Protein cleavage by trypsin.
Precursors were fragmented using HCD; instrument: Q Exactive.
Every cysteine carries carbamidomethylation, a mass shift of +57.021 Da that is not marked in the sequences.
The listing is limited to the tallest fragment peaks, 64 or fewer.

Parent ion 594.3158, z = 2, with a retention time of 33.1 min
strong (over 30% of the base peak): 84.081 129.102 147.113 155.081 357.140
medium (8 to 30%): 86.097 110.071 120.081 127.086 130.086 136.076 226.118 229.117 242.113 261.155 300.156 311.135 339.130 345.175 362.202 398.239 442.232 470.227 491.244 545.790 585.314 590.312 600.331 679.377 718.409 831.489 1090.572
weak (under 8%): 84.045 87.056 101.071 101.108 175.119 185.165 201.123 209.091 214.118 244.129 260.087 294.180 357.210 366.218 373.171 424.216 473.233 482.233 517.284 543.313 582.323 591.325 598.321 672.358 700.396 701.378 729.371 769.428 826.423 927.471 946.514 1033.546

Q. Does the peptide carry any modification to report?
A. No, there is none to report.

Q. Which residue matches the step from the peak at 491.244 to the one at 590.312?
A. Measured gap 99.068 versus residue mass 99.068: a match to valine (V).

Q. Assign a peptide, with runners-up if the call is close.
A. PGSDIKVETNK - high

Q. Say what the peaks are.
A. 147.113 y1+; 261.155 y2+; 362.202 y3+; 491.244 y4+; 590.312 y5+; 718.409 y6+; 831.489 y7+; 946.514 y8+; 1033.546 y9+; 517.284 y9++; 1090.572 y10+; 545.790 y10++; 155.081 b2+; 242.113 b3+; 357.140 b4+; 470.227 b5+; 598.321 b6+; 826.423 b8+; 927.471 b9+; 129.102 y1-H2O+; 130.086 y1-NH3+; 244.129 y2-NH3+; 345.175 y3-NH3+; 473.233 y4-H2O+; 700.396 y6-H2O+; 701.378 y6-NH3+; 339.130 b4-H2O+; 679.377 b7-H2O+; 127.086 a2+; 214.118 a3+; 442.232 a5+; 585.314 parent-H2O++; 201.123 int. DI-CO; 229.117 int. DI; 260.087 int. GSD; 357.210 int. DIK; 373.171 int. GSDI; 84.045 immonium E-H2O; 84.081 immonium K-NH3; 86.097 immonium L/I; 87.056 immonium N; 101.108 immonium K

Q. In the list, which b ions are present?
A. b2, b3, b4, b5, b6, b8 and b9.

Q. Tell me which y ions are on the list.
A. y1, y2, y3, y4, y5, y6, y7, y8, y9 and y10.